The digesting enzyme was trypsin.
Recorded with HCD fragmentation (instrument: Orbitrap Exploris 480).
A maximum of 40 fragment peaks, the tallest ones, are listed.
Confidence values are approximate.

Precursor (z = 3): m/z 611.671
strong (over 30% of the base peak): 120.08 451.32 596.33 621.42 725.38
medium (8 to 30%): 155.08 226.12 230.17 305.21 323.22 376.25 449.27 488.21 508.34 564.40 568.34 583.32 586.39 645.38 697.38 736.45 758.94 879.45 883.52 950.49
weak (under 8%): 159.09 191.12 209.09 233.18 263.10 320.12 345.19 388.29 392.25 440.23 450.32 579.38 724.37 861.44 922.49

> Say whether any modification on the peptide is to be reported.
Yes, this peptide carries a TMTpro tag on the N-terminus and a TMTpro tag on K12.

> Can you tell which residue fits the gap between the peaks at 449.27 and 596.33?
Taking the difference yields 147.06, in agreement with phenylalanine (F), residue mass 147.07.

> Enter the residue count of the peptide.
Residues: 12.

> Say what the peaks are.
451.32: y1 +K[TMTpro], 564.40: y2 +L, 621.42: y3 +G, 736.45: y4 +D, 883.52: y5 +F, 392.25: b1 +[TMTpro]-S, 449.27: b2 +G, 596.33: b3 +F, 725.38: b4 +E, 879.45: b6 +PG, 950.49: b7 +A, 861.44: b6-H2O, 568.34: a3, 697.38: a4, 922.49: a7, 155.08: PG internal, 226.12: PGA internal, 263.10: FD internal, 320.12: FDG internal, 488.21: PGAFD internal, 120.08: Imm-F, 305.21: intact tag

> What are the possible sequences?
[TMTpro]-SGFEPGAFDGLK[TMTpro]
ID confidence: 99%

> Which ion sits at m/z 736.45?
The ion y4 gives the peak at m/z 736.45; it corresponds to the last 4 residues (DGLK), charge 1+.

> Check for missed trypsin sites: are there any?
No missed sites.